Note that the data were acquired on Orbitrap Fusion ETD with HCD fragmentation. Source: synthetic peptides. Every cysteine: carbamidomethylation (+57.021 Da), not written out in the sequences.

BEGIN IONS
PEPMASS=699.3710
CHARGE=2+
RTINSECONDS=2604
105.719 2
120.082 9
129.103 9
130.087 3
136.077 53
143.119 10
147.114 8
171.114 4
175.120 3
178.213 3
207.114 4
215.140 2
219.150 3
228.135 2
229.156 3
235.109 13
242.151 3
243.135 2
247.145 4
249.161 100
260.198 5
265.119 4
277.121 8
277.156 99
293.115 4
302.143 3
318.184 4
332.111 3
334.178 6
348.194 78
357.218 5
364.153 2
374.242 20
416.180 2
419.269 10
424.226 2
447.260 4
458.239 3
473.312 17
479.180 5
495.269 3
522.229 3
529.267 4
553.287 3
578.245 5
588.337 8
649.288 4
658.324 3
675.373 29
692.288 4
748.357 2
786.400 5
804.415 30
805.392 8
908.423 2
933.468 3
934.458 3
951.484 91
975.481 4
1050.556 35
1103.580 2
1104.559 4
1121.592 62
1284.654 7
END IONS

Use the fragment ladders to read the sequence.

The 2+ precursor at m/z 699.3710 corresponds to a neutral mass of 1396.727 Da.

y-ion ladder, read starting at the C-terminus, from H2O plus a proton (19.018):
y1 147.114: +128.096 = K
y2 260.198: +113.084 = L/I
y3 374.242: +114.044 = N
y4 473.312: +99.070 = V
y5 588.337: +115.025 = D
y6 675.373: +87.036 = S
y7 804.415: +129.042 = E
y8 951.484: +147.069 = F
y9 1050.556: +99.072 = V
y10 1121.592: +71.036 = A
y11 1284.654: +163.062 = Y
Step from the final y ion to the whole peptide (MH+): 113.08 = L/I

b ions: N-terminus first, starting mass one proton (1.007):
b2 277.156: +276.149 = a gap consistent with L/I + Y
b3 348.194: +71.038 = A
b4 447.260: +99.066 = V

Peptide matched to the spectrum: IYAVFESDVNLK, computed mass 1396.724 Da. The masses do not tell L from I, so that choice is not read from the ladders.

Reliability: 99%
Assignments:
ion	m/z
immonium F	120.082
y1-H2O+	129.103
y1-NH3+	130.087
immonium Y	136.077
internal AV-CO	143.119
y1+	147.114
internal AV	171.114
internal YA-CO	207.114
internal VF-CO	219.150
internal NL	228.135
internal YA	235.109
internal VF	247.145
a2+	249.161
y2+	260.198
internal FE	277.121
b2+	277.156
internal AVF	318.184
internal ESD	332.111
internal YAV	334.178
b3+	348.194
y3-NH3+	357.218
internal FES	364.153
y3+	374.242
internal SDVN	416.180
a4+	419.269
b4+	447.260
y4+	473.312
internal FESD	479.180
y5+	588.337
y6+	675.373
y7-H2O+	786.400
y7+	804.415
y8-H2O+	933.468
y8-NH3+	934.458
y8+	951.484
y9+	1050.556
y10-H2O+	1103.580
y10-NH3+	1104.559
y10+	1121.592
y11+	1284.654